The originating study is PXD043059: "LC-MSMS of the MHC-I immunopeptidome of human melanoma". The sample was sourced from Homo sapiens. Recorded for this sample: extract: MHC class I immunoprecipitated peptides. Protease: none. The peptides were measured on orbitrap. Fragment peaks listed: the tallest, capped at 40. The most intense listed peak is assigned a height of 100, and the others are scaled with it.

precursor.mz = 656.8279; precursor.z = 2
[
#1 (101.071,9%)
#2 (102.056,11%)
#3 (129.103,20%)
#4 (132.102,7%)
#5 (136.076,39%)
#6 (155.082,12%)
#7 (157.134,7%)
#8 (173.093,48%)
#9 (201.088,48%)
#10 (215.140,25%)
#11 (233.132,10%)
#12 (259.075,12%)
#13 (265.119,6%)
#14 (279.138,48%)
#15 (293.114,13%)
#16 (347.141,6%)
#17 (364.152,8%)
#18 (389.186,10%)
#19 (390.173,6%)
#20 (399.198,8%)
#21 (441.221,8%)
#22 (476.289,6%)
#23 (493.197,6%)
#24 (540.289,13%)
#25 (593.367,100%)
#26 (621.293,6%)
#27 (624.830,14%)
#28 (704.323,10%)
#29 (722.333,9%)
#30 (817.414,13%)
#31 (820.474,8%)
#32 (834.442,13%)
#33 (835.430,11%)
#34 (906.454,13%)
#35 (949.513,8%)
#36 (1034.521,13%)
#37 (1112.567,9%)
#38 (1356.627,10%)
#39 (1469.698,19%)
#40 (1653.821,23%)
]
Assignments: 101.071 [immonium Q], 102.056 [immonium E], 132.102 [y1], 136.076 [immonium Y], 173.093 [a2], 201.088 [b2], 215.140 [y2-CH4SO], 265.119 [internal EY-CO], 279.138 [y2], 293.114 [internal EY], 347.141 [internal AQM[Oxidation]], 364.152 [b3], 389.186 [y3-H2O], 390.173 [y3-NH3], 493.197 [b4], 621.293 [b5], 624.830 [p-CH4SO^2], 704.323 [b6-H2O], 722.333 [b6], 817.414 [b7-H2O], 820.474 [y7], 835.430 [b7], 906.454 [b8], 949.513 [y8], 1034.521 [b9], 1112.567 [y9]
Interpretation: AEYEKTIAQM[Oxidation]I - almost certain, 99%
Molecular formula: C57H93N13O20S
Theoretical neutral mass: 1311.6381 Da
Precursor error: +2.4 ppm
Bond coverage: 9 of 10
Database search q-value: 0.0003
Observed mass: 1311.641 Da
Order not fixed by the main ion series: A1-E2